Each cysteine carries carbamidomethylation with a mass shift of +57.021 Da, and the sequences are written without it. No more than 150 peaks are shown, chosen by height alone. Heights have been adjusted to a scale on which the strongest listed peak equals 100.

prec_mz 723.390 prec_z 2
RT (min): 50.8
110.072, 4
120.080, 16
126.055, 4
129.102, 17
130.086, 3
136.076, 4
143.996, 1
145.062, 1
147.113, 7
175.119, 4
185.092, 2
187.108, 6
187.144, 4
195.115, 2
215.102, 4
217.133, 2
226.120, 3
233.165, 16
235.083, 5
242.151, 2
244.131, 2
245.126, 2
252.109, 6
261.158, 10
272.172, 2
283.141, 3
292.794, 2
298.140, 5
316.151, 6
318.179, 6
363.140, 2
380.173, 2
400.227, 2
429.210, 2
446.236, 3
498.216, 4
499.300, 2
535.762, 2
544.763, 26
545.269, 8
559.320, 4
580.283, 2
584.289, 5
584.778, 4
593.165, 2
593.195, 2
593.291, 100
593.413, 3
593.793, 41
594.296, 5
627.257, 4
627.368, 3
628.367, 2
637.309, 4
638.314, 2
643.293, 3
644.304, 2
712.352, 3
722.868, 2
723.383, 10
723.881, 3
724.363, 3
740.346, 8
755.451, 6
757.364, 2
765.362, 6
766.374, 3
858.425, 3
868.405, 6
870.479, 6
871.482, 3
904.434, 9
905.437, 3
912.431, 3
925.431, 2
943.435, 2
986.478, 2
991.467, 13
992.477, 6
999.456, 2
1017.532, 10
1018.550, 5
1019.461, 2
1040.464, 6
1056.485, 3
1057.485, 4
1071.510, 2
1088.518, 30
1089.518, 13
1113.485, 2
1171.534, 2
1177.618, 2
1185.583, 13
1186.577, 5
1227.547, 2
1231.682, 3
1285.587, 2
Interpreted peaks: {"120.080": "imm. F", "175.119": "y1", "187.108": "a2", "215.102": "b2", "272.172": "y2", "298.140": "b3-H2O", "316.151": "b3", "400.227": "y3", "499.300": "y4", "755.451": "y6", "870.479": "y7", "871.482": "y7 isotope", "1231.682": "y10"}
Putative peptide: DVTIFDKQVQPR
Est. probability: 0.90
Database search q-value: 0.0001
Protein match: Low-density lipoprotein receptor-related protein 2 (LRP2, P98164)
Position in protein: 2325-2336
Organism: Homo sapiens
Precursor neutral mass: 1444.765 Da

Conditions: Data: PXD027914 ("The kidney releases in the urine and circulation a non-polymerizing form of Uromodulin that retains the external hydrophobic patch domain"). The analysed material came from Homo sapiens. Sample details: material: urine; method: Orbitrap Exploris 480, FAIMS 3 compensation voltages, 180 min gradient. Protein cleavage by trypsin. The spectra were recorded with HCD fragmentation.